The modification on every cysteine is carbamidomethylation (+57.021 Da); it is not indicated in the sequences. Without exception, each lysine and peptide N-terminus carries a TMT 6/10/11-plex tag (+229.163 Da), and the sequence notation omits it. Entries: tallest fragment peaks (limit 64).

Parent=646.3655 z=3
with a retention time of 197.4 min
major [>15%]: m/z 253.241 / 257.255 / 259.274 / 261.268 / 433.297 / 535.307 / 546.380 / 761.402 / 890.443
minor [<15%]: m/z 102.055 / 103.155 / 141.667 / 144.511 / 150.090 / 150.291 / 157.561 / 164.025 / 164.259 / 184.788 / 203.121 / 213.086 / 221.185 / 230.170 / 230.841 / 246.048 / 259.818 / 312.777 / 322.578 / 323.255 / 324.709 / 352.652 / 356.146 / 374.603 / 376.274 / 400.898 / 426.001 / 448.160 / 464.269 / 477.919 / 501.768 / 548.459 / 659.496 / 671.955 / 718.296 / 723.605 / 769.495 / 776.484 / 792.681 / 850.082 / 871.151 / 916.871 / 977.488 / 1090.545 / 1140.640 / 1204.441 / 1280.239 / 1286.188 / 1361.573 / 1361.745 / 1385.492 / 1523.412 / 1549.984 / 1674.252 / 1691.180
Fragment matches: y1 at 376.274 | y2 at 433.297 | y3 at 546.380 | y5 at 776.484 | b2 at 464.269 | b3 at 535.307 | b5 at 761.402 | b6 at 890.443 | int(PEE) at 356.146 | imm. E at 102.055 | tag ion at 230.170
Candidates, best first:
1. SFAPEEISAMVLGK	0.99
Molecular formula: C82[13C]8H147N17[15N]2O25S | Monoisotopic mass: 1936.0745 Da | Explained intensity: 41% | Order taken from the database: S1-F2, P4-E5, I7-A9, M10-V11

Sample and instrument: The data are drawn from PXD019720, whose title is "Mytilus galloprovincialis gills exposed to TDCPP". Organism: Mytilus galloprovincialis. Sample details: run type: fraction series; material: gills; mixed conditions: control, solvent control (acetone) and TDCPP 10 µg/L at 7 and 28 days; extract: high pH reversed-phase peptide fraction; fraction: fraction 6. The protease here was trypsin. Instrument for these spectra: LTQ Orbitrap Elite.